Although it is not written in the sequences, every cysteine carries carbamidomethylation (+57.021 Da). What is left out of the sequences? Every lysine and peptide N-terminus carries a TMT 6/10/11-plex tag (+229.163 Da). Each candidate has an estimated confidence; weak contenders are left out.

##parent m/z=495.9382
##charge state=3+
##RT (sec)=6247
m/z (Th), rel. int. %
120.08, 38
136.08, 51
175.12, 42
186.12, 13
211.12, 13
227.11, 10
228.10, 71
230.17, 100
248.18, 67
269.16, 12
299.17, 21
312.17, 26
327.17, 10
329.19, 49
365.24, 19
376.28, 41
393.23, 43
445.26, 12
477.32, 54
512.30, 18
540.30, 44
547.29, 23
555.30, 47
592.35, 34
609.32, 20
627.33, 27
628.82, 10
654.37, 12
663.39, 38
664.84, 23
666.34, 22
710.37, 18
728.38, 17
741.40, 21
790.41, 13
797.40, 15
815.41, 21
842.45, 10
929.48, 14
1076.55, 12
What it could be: no reliable match

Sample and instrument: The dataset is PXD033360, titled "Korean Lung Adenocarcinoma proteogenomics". Sample organism: Homo sapiens. The digesting enzyme was trypsin. Acquisition: HCD on Q Exactive.